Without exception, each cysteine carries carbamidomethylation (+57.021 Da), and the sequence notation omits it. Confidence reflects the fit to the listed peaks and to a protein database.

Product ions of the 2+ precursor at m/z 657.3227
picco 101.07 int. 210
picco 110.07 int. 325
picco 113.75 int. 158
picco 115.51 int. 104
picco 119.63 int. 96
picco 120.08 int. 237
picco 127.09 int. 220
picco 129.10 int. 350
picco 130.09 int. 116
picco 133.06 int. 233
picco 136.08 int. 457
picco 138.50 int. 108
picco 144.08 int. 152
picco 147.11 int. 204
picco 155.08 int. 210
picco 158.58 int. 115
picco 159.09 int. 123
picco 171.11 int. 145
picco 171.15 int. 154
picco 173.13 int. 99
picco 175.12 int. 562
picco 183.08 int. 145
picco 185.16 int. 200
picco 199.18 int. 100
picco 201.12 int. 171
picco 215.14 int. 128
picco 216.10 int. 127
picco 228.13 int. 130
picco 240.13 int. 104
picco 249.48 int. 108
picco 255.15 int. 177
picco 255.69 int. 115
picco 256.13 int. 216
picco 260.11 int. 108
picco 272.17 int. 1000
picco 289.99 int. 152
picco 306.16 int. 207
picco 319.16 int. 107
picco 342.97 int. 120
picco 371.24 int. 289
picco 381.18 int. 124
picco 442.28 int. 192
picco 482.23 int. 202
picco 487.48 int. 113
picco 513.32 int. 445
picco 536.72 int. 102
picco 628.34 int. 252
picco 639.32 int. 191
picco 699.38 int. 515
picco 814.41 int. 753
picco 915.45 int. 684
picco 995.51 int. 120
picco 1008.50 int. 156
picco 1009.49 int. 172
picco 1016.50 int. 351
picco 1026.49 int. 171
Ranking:
* (+42.01)-TGPTTDADAAVPR: very high, 99%
Chemical formula: C54H88N16O22
Theoretical neutral mass: 1312.6259 Da
Bond coverage: 10 of 12
Species: Mycobacterium tuberculosis
Order not fixed by the main ion series: T1-P3
Peak identities: 175.12 is y1 +R | 272.17 is y2 +P | 371.24 is y3 +V | 442.28 is y4 +A | 513.32 is y5 +A | 628.34 is y6 +D | 699.38 is y7 +A | 814.41 is y8 +D | 915.45 is y9 +T | 1016.50 is y10 +T | 255.15 is y2-NH3 | 306.16 is y6-NH3²⁺ | 183.08 is b2-H2O | 381.18 is b4-H2O | 482.23 is b5-H2O | 127.09 is internal GP-CO | 155.08 is internal GP | 171.11 is internal AV | 256.13 is internal GPT

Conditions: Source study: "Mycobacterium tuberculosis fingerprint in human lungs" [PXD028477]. The study's record names Homo sapiens and Mycobacterium tuberculosis H37Rv. Conditions of this sample: material: exhaled breath condensate; extract: total protein, trypsin digest. The protein sample was treated with trypsin for digestion. The data come from Q Exactive HF-X.